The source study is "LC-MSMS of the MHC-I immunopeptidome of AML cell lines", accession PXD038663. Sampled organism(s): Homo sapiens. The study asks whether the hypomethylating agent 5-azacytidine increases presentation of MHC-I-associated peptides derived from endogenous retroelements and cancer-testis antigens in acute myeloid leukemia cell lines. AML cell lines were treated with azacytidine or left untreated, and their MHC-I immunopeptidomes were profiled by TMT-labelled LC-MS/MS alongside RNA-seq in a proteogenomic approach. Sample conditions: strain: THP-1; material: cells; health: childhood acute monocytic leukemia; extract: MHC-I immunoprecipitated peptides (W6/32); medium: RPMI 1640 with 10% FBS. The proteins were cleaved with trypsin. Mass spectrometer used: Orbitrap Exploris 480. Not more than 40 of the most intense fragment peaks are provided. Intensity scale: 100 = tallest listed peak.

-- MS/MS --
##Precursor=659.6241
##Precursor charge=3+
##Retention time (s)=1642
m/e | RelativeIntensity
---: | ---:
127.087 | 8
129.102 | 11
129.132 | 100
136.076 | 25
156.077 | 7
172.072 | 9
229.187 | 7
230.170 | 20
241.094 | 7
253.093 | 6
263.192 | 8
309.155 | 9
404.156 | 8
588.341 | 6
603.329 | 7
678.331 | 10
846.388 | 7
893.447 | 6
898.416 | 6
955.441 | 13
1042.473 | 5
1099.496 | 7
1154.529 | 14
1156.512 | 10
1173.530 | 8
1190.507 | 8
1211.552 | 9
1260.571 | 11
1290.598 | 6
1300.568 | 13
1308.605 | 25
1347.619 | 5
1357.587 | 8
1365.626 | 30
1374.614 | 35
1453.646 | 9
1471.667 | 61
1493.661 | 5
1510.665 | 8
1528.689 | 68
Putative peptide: YGGGNYGPGGSGGSGGYGGRSR - low, 60%
Measured neutral mass: 1975.850 Da
Peak assignments:
- 136.076: immonium Y
- 172.072: int GGG
- 678.331: y6-NH3
- 1154.529: y13
- 1211.552: y14
- 1290.598: y15-H2O
- 1308.605: y15
- 1347.619: y16-H2O
- 1365.626: y16
- 1528.689: y17